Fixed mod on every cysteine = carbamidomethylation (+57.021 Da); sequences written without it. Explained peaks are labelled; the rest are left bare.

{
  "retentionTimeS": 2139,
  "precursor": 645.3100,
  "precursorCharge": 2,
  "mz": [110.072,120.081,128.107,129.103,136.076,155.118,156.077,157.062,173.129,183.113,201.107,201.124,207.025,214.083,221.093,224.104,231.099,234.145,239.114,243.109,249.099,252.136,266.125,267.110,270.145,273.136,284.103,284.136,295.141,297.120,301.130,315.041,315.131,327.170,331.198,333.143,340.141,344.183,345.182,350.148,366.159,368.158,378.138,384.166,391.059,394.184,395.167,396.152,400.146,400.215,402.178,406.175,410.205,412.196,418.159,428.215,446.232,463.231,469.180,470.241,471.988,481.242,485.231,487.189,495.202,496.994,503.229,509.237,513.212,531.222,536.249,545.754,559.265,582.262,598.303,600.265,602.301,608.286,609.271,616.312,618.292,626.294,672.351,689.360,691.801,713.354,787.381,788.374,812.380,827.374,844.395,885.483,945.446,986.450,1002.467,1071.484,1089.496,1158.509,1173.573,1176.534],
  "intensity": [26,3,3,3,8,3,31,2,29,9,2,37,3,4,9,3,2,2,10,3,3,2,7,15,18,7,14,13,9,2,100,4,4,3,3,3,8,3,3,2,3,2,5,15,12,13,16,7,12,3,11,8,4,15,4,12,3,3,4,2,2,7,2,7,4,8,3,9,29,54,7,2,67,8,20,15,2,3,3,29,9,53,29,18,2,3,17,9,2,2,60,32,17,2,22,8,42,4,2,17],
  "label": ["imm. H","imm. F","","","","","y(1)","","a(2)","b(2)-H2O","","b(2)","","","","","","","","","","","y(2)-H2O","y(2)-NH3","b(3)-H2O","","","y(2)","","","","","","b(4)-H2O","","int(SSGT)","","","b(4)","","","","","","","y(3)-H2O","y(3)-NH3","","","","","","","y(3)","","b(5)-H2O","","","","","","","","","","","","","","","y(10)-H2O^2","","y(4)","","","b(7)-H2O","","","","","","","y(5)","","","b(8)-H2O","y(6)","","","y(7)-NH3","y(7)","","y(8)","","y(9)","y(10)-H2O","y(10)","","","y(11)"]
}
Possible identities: {"ISSGTGDIFQQH": "confident, 99%"}
Mass error: +0.5 ppm
Share of listed intensity explained: 46%
Cleavages seen: 11 of 11
Protein match: Calcium-activated chloride channel regulator 2 (CLCA2, Q9UQC9)
Position in protein: 483-494
Organism: Homo sapiens

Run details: Species sampled: Homo sapiens. Precursors were fragmented using HCD.